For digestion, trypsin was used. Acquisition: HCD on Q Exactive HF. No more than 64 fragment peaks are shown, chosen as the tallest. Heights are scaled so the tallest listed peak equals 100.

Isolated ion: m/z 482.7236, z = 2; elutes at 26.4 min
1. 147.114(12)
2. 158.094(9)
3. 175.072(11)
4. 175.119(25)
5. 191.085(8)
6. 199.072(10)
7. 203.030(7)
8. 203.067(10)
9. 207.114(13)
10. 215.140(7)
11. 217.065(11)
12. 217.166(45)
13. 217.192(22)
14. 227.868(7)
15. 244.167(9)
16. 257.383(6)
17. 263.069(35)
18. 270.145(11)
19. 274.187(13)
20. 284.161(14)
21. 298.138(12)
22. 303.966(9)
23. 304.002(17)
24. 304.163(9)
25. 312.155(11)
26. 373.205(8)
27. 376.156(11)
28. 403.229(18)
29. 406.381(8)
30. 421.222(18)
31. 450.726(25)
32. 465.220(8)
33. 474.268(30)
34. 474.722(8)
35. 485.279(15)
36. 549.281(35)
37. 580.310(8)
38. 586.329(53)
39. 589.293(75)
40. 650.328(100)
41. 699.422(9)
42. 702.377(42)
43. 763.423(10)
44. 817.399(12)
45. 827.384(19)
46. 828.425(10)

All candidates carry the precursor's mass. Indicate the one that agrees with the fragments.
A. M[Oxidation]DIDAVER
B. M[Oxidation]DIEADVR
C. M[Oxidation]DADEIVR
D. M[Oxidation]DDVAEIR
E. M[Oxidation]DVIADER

A = M[Oxidation]DIDAVER. How many b and y ions does each candidate match? 9 for A, 7 for B, 5 for C, 4 for D and 5 for E.

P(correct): 99%
Peaks accounted for: 158.094 = y1-NH3, 175.119 = y1, 199.072 = b2-CH4SO, 263.069 = b2, 304.163 = y2, 312.155 = b3-CH4SO, 376.156 = b3, 403.229 = y3, 450.726 = parent-CH4SO(2+), 474.268 = y4, 589.293 = y5, 702.377 = y6, 817.399 = y7